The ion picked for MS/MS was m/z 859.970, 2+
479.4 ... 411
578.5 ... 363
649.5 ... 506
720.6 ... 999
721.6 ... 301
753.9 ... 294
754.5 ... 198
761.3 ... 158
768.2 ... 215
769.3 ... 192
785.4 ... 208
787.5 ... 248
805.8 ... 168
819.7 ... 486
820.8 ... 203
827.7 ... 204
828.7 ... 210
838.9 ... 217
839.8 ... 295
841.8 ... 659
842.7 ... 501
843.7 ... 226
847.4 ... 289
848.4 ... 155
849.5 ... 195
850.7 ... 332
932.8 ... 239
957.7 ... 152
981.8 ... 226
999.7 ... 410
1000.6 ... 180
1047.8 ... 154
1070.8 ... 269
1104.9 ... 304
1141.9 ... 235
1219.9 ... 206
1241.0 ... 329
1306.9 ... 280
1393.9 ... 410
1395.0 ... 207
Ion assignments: 479.4 = y4; 578.5 = y5 +V; 649.5 = y6 +A; 720.6 = y7 +A; 819.7 = y8 +V; 932.8 = y9 +L; 1047.8 = y10 +D; 1104.9 = y11 +G; 1219.9 = y12 +D; 1306.9 = y13 +S; 1393.9 = y14 +S; 787.5 = b8; 999.7 = b10 +LV; 1070.8 = b11 +A; 1141.9 = b12 +A; 1241.0 = b13 +V; 981.8 = b10-H2O; 850.7 = p-H2O++; 721.6 = y7 isotope; 820.8 = y8 isotope; 1000.6 = b10 isotope; 1395.0 = y14 isotope
Putative peptide: VLLSSDGDLVAAVNFAK
Confidence: 0.99
Modified residues: none
Monoisotopic mass: 1717.9251 Da
Matched intensity: 62%
Bonds covered: 11 of 16
Order not fixed by the main ion series: V1-L3, N14-K17

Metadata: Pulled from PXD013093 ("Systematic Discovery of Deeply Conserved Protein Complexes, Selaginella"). The biological source of the sample is Selaginella moellendorffii. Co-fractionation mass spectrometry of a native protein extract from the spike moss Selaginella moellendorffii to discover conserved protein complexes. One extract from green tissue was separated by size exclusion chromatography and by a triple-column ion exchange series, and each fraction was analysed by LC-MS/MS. The peptides come from proteins digested with trypsin. Instrument = Orbitrap Fusion Lumos. MS2 resolution: low (0.5 m/z tolerance).